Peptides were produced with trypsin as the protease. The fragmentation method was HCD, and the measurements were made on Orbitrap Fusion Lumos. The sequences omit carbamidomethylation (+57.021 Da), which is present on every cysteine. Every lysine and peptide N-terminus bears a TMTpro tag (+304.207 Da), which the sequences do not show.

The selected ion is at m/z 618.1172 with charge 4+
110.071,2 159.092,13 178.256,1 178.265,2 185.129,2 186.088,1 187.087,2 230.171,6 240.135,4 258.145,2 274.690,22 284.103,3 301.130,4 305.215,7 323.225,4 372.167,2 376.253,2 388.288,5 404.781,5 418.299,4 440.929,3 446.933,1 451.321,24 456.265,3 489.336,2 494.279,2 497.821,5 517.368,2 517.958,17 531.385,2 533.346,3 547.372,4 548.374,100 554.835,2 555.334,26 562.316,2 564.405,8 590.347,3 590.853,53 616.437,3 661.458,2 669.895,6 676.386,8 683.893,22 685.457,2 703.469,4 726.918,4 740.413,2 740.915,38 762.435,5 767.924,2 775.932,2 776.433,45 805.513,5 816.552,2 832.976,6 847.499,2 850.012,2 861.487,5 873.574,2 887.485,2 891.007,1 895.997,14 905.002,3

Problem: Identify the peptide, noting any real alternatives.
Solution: AKWDAWNALGSLPK
Match probability: 99%

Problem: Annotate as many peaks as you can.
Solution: 451.321 y1 +K; 548.374 y2 +P; 274.690 y2^2; 661.458 y3 +L; 805.513 y5 +GS; 376.253 b1 +A; 404.781 b2^2 +K; 497.821 b3^2 +W; 555.334 b4^2 +D; 590.853 b5^2 +A; 683.893 b6^2 +W; 740.915 b7^2 +N; 776.433 b8^2 +A; 832.976 b9^2 +L; 861.487 b10^2 +G; 905.002 b11^2 +S; 767.924 b8-NH3^2; 895.997 b11-H2O^2; 185.129 internal-AL; 186.088 internal-NA; 240.135 internal-LGS-H2O; 258.145 internal-LGS; 301.130 internal-WN; 372.167 internal-AWN; 159.092 imm W; 305.215 intact tag